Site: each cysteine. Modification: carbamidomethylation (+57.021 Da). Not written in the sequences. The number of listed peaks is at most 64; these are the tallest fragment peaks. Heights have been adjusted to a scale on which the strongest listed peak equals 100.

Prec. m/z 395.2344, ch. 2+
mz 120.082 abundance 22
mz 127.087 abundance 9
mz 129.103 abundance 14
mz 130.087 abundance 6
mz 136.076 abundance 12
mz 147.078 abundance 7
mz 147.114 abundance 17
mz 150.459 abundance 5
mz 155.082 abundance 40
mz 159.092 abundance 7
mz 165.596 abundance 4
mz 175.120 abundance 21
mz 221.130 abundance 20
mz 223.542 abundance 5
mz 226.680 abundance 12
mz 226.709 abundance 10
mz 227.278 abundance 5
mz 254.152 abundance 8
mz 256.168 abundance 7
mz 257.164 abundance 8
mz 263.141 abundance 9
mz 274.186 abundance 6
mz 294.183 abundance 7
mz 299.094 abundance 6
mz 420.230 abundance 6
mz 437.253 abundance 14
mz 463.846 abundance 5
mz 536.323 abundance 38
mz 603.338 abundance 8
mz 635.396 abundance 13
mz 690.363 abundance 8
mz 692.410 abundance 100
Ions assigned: y1+ +R 175.120 | y2+ +V 274.186 | y3+ +Y 437.253 | y4+ +V 536.323 | y5+ +V 635.396 | y6+ +G 692.410 | b2+ +PG 155.082 | b3+ +V 254.152 | y2-NH3+ 257.164 | y3-NH3+ 420.230 | a2+ 127.087 | int. GVV 256.168 | int. VY 263.141 | Y immonium 136.076
Best hit: PGVVYVR (very high)
Monoisotopic mass: 788.4545 Da; Mass error: -0.3 ppm; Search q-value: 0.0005; Protein: MKI67 FHA domain-interacting nucleolar phosphoprotein (NIFK, Q9BYG3); Precursor neutral mass: 788.454 Da

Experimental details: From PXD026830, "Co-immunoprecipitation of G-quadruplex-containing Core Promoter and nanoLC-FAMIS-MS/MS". The biological source of the sample is Homo sapiens. Experimental condition: strain: HEK293T; material: nuclear extract; extract: pull-down with biotinylated G4-containing core promoter DNA; treatment: vehicle (DMSO). Enzyme used for proteolysis: trypsin. How were the spectra acquired? On Orbitrap Exploris 480, using HCD.